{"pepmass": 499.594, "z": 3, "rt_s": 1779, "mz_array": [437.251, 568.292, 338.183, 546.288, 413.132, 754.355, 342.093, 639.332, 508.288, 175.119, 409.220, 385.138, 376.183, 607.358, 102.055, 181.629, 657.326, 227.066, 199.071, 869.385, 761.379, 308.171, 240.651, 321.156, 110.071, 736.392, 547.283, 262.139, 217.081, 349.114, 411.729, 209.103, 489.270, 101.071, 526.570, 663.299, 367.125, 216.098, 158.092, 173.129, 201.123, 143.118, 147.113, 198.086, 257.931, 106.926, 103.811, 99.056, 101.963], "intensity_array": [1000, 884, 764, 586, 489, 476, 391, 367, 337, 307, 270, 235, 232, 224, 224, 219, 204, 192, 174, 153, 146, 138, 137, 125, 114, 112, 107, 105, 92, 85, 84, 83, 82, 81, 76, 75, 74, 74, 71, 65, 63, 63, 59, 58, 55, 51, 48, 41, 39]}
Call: TVHAVVESQGLNDK (confidence 0.99)
Molecular formula: C63H105N19O23
Explained intensity: 38%
Bond coverage: 11 of 13
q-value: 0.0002
Neutral mass: 1495.760 Da
Peptide ends: one end was not made by the enzyme
Stretches of unproven order: T1-V2, S8-Q9
Fragment ions: [(101.071, "Q immonium"), (102.055, "E immonium"), (110.071, "H immonium"), (147.113, "y1"), (173.129, "a2"), (201.123, "b2"), (262.139, "y2"), (308.171, "int VHA"), (338.183, "b3"), (376.183, "y3"), (409.220, "b4"), (489.270, "y4"), (508.288, "b5"), (546.288, "y5"), (607.358, "b6"), (657.326, "y6-17"), (736.392, "b7"), (761.379, "y7")]

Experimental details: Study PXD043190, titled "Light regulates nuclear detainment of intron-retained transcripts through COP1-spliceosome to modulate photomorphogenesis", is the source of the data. The sample material stems from Arabidopsis thaliana. Immunoprecipitation of tagged DCS proteins, on-bead Lys-C/trypsin digestion, StageTip cleanup; Easy-nLC 1200 with a 35 cm C18 column, 75 min gradient; Orbitrap Eclipse DDA with HCD fragmentation and ion-trap MS2. Recorded for this sample: genotype: DCS2 overexpression (YFP tag); treatment: immunoprecipitation bait DCS2 (YFP tag). Digested with trypsin. The data were collected using HCD fragmentation.